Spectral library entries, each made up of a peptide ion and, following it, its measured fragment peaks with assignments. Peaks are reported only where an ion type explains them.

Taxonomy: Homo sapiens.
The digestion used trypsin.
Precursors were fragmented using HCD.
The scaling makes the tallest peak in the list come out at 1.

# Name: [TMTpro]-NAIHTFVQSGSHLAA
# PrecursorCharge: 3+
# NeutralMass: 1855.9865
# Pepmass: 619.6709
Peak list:
740.44|0.05 b4
723.89|0.05 b11(2+)
714.88|0.11 b11-18(2+)
680.37|0.04 b10(2+)
671.37|0.06 b10-18(2+)
608.34|0.08 b8(2+)
603.38|0.29 b3
599.34|0.03 b8-18(2+)
575.38|0.06 a3
544.32|0.10 b7(2+)
535.31|0.03 b7-18(2+)
494.78|0.09 b6(2+)
490.30|0.20 b2
485.78|0.09 b6-18(2+)
462.30|0.03 a2
421.25|0.16 b5(2+)
419.26|0.05 b1
412.24|0.12 b5-18(2+)
370.72|0.13 b4(2+)
251.15|0.03 int. IH
185.13|0.03 int. AI
110.07|1.00 imm H
Probability correct: 0.99

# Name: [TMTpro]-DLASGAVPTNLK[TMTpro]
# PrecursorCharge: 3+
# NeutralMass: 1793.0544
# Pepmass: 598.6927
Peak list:
918.52|0.24 b7
890.53|0.08 a7
876.55|0.39 y5
859.53|0.04 y5-17
819.45|1.00 b6
791.46|0.28 a6
779.49|0.22 y4
762.47|0.05 y4-17
748.42|0.73 b5
730.40|0.09 b5-18
691.39|0.11 b4
678.45|0.34 y3
661.42|0.06 y3-17
604.36|0.23 b3
564.40|0.25 y2
533.33|0.31 b2
451.32|0.61 y1
438.78|0.12 y5(2+)
430.27|0.04 y5-17(2+)
426.23|0.04 int. PTNL
420.24|0.19 b1
313.15|0.15 int. PTN
305.22|0.08 cleaved tag
295.14|0.11 int. PTN-18
216.10|0.07 int. TN
199.11|0.13 int. PT
181.10|0.07 int. PT-18
171.11|0.18 int. AV
Probability correct: 0.99

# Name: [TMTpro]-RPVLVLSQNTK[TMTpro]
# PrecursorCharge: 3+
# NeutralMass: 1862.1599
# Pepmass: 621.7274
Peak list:
1069.71|0.19 b7
982.68|0.23 b6
954.68|0.29 a6
881.50|0.27 y5
869.59|0.35 b5
841.60|0.28 a5
770.52|0.19 b4
753.49|0.32 b4-17
666.41|0.56 y3
656.41|0.22 b9(2+)
640.41|0.27 b3-17
599.39|0.24 b8(2+)
552.37|0.42 y2
535.36|0.24 b7(2+)
491.84|0.26 b6(2+)
461.32|0.21 b1
451.32|1.00 y1
435.30|0.36 b5(2+)
305.22|0.26 cleaved tag
Probability correct: 0.99

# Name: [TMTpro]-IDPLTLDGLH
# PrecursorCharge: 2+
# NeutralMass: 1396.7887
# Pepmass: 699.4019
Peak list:
1129.64|0.09 b8
1072.62|0.06 b7
865.48|0.07 y8
847.47|0.02 y8-18
844.51|0.08 b5
826.50|0.08 b5-18
743.46|0.13 b4
715.47|0.05 a4
655.34|0.04 y6
630.38|0.07 b3
597.32|0.03 int. PLTLDG
554.29|0.03 y5
540.30|0.03 int. PLTLD
533.33|0.54 b2
441.21|0.05 y4
427.22|0.02 int. DPLT
418.30|0.10 b1
390.30|0.07 a1
326.18|0.08 y3
312.19|0.03 int. PLT
305.22|0.05 cleaved tag
294.18|0.03 int. PLT-18
286.14|0.04 int. LDG
269.16|0.07 y2
215.14|0.03 int. LT
211.14|0.03 int. PL
187.14|0.03 int. LT-28
183.15|0.02 int. PL-28
156.08|1.00 y1
110.07|0.43 imm H
Probability correct: 0.99